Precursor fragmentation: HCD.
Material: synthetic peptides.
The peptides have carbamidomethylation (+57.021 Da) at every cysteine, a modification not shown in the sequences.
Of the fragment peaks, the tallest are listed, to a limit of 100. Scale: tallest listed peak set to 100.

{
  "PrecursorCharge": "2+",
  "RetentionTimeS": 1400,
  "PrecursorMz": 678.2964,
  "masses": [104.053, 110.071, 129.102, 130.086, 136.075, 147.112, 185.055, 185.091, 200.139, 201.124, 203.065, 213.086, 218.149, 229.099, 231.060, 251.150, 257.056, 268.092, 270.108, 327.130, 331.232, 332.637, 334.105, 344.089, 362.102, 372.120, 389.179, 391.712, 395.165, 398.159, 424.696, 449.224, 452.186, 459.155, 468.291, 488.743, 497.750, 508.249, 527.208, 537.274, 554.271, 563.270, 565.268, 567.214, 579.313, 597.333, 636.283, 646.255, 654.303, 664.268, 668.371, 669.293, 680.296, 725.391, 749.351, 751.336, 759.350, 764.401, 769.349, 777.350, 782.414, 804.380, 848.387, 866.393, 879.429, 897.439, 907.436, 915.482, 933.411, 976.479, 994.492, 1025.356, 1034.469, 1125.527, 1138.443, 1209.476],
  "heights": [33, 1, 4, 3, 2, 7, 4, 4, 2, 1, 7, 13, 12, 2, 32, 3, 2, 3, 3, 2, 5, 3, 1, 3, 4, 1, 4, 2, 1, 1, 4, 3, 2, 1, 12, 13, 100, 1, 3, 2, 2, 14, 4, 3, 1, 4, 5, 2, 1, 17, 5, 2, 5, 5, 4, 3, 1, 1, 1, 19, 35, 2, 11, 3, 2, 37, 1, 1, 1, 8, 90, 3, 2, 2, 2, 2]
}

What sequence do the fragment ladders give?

Precursor neutral mass is 1354.578 Da (m/z 678.2964, charge state 2+).

Series: y; read from: C-terminus; start: water plus a proton (19.018):
y1 147.112: +128.094 = K
y2 218.149: +71.037 = A
y3 331.232: +113.083 = L/I
y4 468.291: +137.059 = H
y5 597.333: +129.042 = E
y6 668.371: +71.038 = A
y7 725.391: +57.020 = G
y8 782.414: +57.023 = G
y9 897.439: +115.025 = D
y10 994.492: +97.053 = P
y11 1125.527: +131.035 = M
Last y ion to whole peptide (MH+): 230.06 = a mass that would fit D + D

b series read N-terminus first; origin at a proton (1.007):
b2 231.060: +230.053 = a mass that would fit D + D
b3 362.102: +131.042 = M
b4 459.155: +97.053 = P
b? 1025.356: +566.201 = a gap of unknown composition
b? 1138.443: +113.087 = L/I
b? 1209.476: +71.033 = A
From the end of the b ladder to the whole peptide (MH+, less water): 128.10 = K

Combined: [gap 230.053]MPDGGAEHLAK. These steps give only the mass of each gap. Any L could be I.

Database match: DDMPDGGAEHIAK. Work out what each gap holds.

DD weighs 230.054, for the gap of 230.053.
Total: 1354.582 Da calculated, 1354.578 Da from the precursor.

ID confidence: 99%
Annotated peaks:
147.11	y1 +K
218.15	y2 +A
331.23	y3 +I
468.29	y4 +H
597.33	y5 +E
668.37	y6 +A
725.39	y7 +G
782.41	y8 +G
391.71	y8 2+
897.44	y9 +D
449.22	y9 2+
994.49	y10 +P
497.75	y10 2+
1125.53	y11 +M
563.27	y11 2+
231.06	b2 +DD
362.10	b3 +M
459.16	b4 +P
1025.36	b10
1138.44	b11 +I
1209.48	b12 +A
129.10	y1-H2O
130.09	y1-NH3
200.14	y2-H2O
201.12	y2-NH3
764.40	y8-H2O
879.43	y9-H2O
976.48	y10-H2O
488.74	y10-H2O 2+
344.09	b3-H2O
203.07	a2
334.11	a3
669.29	prec-H2O 2+
185.09	int(PD-CO)
213.09	int(PD)
229.10	int(MP)
251.15	int(HI)
270.11	int(PDG)
327.13	int(PDGG)
395.17	int(GAEH)
527.21	int(PDGGAE)
104.05	imm. M
110.07	imm. H